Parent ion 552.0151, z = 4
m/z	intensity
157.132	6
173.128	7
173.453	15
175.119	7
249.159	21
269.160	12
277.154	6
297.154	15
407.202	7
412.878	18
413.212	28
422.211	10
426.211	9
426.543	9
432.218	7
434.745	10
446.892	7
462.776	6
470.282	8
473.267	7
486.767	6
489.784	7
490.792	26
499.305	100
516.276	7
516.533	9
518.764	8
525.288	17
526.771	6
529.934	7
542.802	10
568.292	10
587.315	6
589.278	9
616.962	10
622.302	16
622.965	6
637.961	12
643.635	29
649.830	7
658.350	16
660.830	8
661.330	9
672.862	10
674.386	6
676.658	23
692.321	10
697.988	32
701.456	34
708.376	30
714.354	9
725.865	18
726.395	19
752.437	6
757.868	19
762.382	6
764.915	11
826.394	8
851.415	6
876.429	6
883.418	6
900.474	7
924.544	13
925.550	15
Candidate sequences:
#1 IYYNHSEYVGGM(ox)RETTLR	confident, 99%
Monoisotopic mass: 2204.0321 Da
Explained intensity: 26%
Backbone bonds with an ion: 10 of 17
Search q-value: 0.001
Source protein: 50S ribosomal protein L13 (rplM, C0CVE2)
Protein positions: 26-43
Protein's organism: [Clostridium] asparagiforme
Observed mass: 2204.031 Da
Order taken from the database: G10-L17
Explained peaks: 697.988 = y17³⁺; 643.635 = y16³⁺; 249.159 = a2; 757.868 = y13²⁺; 725.865 = y13-CH4SO²⁺; 422.211 = b3-H2O; 568.292 = y10²⁺; 589.278 = y15³⁺; 714.354 = y12²⁺; 518.764 = y9²⁺; 826.394 = y14²⁺; 175.119 = y1; 649.830 = y11²⁺; 473.267 = y4-NH3; 883.418 = y15²⁺; 277.154 = b2; 851.415 = y15-CH4SO²⁺; 486.767 = y9-CH4SO²⁺

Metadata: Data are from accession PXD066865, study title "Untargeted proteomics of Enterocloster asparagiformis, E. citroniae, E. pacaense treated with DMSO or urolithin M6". Conditions of this sample: material: cell lysate; treatment: vehicle (DMSO); time: 4 h. The protease here was trypsin. Mass spectrometer: Orbitrap Fusion.